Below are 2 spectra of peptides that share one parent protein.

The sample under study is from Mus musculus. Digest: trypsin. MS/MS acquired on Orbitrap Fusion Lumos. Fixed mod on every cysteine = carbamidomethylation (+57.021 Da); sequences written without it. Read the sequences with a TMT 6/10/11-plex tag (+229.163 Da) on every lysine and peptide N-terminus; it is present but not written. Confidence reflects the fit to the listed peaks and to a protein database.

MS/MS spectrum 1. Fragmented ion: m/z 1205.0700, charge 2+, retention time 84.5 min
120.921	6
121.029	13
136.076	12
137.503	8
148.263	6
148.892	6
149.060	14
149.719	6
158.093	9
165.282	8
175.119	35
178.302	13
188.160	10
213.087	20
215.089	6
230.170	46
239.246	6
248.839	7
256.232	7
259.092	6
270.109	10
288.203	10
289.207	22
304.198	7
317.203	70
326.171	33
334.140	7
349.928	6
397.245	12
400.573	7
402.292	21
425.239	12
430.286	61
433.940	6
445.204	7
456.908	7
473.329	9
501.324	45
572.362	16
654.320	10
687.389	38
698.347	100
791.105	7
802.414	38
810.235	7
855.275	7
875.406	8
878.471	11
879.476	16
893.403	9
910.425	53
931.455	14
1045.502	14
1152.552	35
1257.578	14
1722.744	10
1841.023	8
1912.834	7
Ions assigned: 136.076 = immonium Y | 158.093 = y1-NH3 | 175.119 = y1 | 213.087 = int. PD | 230.170 = intact tag | 270.109 = int. GPD | 289.207 = a1 | 317.203 = b1 | 326.171 = int. PDL | 402.292 = a2 | 430.286 = b2 | 473.329 = a3 | 501.324 = b3 | 572.362 = b4 | 687.389 = b5 | 698.347 = y6 | 802.414 = b6 | 893.403 = y8-NH3 | 910.425 = y8 | 931.455 = b7 | 1045.502 = b9 | 1152.552 = y10 | 1257.578 = b11 | 1722.744 = y16
Assignment: SLAADDEGGPDLEPDYSTATR - 99%

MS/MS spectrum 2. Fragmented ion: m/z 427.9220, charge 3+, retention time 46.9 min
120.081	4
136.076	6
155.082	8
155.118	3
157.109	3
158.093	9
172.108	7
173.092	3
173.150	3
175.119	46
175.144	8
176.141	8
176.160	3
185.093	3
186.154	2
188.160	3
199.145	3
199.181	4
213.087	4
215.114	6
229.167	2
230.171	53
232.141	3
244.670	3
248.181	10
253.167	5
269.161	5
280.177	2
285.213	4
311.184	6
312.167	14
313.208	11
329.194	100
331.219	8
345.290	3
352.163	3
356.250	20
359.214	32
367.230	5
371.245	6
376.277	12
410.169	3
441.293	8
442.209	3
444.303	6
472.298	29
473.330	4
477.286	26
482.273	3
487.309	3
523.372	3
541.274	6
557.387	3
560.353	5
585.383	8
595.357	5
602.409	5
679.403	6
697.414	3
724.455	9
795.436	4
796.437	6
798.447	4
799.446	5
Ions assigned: 155.082 = int. PG | 157.109 = y1-H2O | 158.093 = y1-NH3 | 175.119 = y1 | 185.093 = int. PD-CO | 213.087 = int. PD | 215.114 = y2-NH3 | 230.171 = intact tag | 232.141 = y2 | 311.184 = y3-H2O | 312.167 = y3-NH3 | 329.194 = y3 | 331.219 = a1 | 359.214 = b1 | 371.245 = b4(2+) | 444.303 = a2 | 472.298 = b2 | 477.286 = b6(2+) | 482.273 = int. LRPD | 541.274 = y5 | 557.387 = a3 | 585.383 = b3 | 724.455 = b4-NH3
Assignment: ELLRPDPGR - 99%

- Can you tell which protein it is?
  Splicing regulator ARVCF (Arvcf, P98203).

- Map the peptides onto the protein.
  SLAADDEGGPDLEPDYSTATR (269-289), ELLRPDPGR (924-932).

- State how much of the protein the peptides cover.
  Together they cover 30 out of 962 residues (3%).